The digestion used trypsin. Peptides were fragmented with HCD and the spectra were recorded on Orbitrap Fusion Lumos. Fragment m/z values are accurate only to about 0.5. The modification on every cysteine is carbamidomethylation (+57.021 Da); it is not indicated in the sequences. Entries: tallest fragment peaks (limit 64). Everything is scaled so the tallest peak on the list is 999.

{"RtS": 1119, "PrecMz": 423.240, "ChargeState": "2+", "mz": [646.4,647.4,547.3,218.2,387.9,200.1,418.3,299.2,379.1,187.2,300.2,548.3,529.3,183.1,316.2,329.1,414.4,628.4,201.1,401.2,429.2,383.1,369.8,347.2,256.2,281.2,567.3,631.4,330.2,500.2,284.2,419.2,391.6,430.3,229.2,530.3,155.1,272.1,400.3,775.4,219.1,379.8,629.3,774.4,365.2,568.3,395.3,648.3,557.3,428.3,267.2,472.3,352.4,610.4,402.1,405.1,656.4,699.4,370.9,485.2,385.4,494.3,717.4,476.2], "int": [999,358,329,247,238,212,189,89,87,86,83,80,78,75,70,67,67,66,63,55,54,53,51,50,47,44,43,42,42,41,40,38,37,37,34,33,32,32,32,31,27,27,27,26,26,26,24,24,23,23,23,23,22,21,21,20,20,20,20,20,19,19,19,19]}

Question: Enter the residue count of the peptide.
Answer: 8 residues in total.

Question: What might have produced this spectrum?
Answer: AKVEAEAK
Reliability: almost certain
Other possibilities: nothing close

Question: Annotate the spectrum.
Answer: 218.2 y(2) | 347.2 y(3) | 418.3 y(4) | 547.3 y(5) | 646.4 y(6) | 774.4 y(7) | 387.9 y(7)++ | 200.1 b(2) | 299.2 b(3) | 428.3 b(4) | 699.4 b(7) | 401.2 y(4)-NH3 | 529.3 y(5)-H2O | 183.1 b(2)-NH3 | 281.2 b(3)-H2O | 610.4 b(6)-H2O | 402.1 y(4)-NH3 M+1 | 419.2 y(4) M+1 | 548.3 y(5) M+1 | 647.4 y(6) M+1